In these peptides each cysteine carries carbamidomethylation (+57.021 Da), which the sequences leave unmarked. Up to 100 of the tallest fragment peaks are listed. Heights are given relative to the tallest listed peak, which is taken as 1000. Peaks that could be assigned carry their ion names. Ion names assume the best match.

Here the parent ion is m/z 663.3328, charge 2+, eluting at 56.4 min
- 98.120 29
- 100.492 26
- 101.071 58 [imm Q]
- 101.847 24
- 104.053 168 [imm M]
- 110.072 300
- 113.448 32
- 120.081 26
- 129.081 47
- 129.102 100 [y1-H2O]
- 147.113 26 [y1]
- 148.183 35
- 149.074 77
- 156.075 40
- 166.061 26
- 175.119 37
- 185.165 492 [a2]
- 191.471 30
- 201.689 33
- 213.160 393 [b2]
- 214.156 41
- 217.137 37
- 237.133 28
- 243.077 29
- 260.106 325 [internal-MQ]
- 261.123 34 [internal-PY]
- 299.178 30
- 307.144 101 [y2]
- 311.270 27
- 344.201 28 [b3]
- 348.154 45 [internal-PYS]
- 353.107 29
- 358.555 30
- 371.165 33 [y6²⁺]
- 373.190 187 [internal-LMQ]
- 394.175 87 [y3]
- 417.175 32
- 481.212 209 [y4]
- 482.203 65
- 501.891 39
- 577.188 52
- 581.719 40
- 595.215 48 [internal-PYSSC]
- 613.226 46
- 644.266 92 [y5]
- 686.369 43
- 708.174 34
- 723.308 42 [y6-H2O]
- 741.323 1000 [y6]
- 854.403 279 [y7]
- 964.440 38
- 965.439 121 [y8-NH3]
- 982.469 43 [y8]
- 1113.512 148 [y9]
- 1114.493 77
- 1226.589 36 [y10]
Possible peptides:
  VLMQLPYSSCK: 0.99
Calculated monoisotopic mass: 1324.6519 Da; Mass error: -0.7 ppm; Matched intensity: 73%; Precursor neutral mass: 1324.651 Da; Order taken from the database: none

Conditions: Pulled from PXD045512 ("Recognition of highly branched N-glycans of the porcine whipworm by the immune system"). The sample originates from Trichuris suis. Digestion was done with trypsin. Instrument of acquisition: Q Exactive.